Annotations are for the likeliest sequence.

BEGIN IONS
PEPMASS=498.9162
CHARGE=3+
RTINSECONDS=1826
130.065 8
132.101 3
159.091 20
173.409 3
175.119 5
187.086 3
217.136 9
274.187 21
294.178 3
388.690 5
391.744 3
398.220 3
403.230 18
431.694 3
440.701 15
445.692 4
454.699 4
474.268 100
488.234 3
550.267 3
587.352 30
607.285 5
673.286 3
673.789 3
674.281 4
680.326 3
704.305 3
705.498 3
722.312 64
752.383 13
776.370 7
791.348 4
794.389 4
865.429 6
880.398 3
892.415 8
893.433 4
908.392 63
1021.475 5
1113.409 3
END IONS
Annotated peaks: y1 +R = 175.119, y2 +V = 274.187, y3 +E = 403.230, y4 +A = 474.268, y5 +L = 587.352, y5++ = 294.178, b4 = 550.267, b5 +G = 607.285, b6 +D = 722.312, b7 +W = 908.392, b7++ = 454.699, b8 +L = 1021.475, b6-H2O = 704.305, b7-H2O++ = 445.692, a7 = 880.398, imm. W = 159.091
Likeliest peptide: YRTEGDWLAEVR
Conf.: 0.99
Other contenders: none close
Formula: C66H99N19O21 | Intensity explained: 74% | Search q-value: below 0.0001 | Termini: one end was not made by the enzyme | Residues the ladder does not order: Y1-E4

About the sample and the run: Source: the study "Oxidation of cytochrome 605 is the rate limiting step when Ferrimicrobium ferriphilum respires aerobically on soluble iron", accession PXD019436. The sample was taken from Ferrimicrobium acidiphilum DSM 19497. Recorded for this sample: strain: DSM 19497; material: cells. The digest was prepared with trypsin. Instrument: Orbitrap Fusion (fragmentation by HCD).